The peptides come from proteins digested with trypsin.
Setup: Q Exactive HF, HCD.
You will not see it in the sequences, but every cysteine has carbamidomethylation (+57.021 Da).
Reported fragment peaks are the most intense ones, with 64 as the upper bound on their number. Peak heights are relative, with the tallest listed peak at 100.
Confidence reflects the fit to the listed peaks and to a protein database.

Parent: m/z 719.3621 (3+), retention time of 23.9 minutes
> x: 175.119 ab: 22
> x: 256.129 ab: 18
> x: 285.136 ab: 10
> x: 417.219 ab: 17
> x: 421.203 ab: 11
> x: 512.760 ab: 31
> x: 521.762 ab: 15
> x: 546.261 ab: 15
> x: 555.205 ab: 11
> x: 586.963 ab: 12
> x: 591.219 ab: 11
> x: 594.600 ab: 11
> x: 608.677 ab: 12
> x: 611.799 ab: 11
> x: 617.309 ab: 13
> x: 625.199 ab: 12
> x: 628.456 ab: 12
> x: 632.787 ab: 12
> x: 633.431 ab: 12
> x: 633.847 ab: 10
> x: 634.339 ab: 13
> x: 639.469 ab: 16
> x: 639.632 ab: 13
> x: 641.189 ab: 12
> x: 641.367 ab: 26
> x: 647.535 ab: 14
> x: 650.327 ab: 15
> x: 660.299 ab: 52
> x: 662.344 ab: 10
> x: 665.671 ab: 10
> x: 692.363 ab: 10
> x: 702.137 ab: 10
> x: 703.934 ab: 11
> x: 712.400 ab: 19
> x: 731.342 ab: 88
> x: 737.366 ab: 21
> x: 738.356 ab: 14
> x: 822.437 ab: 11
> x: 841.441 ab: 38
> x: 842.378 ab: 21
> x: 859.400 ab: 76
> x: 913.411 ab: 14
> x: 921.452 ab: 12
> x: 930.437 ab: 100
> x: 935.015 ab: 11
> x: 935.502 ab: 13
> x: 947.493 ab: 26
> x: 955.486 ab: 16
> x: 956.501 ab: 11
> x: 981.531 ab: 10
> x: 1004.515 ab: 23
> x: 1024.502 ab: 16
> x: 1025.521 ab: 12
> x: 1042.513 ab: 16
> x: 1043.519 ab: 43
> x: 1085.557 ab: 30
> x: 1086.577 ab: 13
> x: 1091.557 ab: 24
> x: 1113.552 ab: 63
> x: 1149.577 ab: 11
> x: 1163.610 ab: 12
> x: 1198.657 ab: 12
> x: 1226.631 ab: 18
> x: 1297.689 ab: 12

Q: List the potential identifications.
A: LRELEAENSALAQANENQR
Certainty: 99%

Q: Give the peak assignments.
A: 175.119 y(1), 417.219 y(3), 421.203 y(7)-H2O++, 512.760 b(9)-H2O++, 521.762 b(9)++, 546.261 y(4), 641.367 b(5), 660.299 y(5), 712.400 b(6), 731.342 y(6), 841.441 b(7), 842.378 y(7)-NH3, 859.400 y(7), 913.411 y(8)-NH3, 930.437 y(8), 955.486 b(8), 1024.502 b(9)-H2O, 1025.521 y(9)-H2O, 1042.513 b(9), 1043.519 y(9), 1085.557 a(10), 1113.552 b(10), 1226.631 b(11)

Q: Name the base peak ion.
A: Identity of m/z 930.437: y(8) - the last 8 residues (AQANENQR), charge 1+.

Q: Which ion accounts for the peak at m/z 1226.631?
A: The ion at m/z 1226.631 is b(11), corresponding to the first 11 residues (LRELEAENSAL), charge 1+.

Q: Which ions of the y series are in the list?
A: y1, y3, y4, y5, y6, y7, y8 and y9.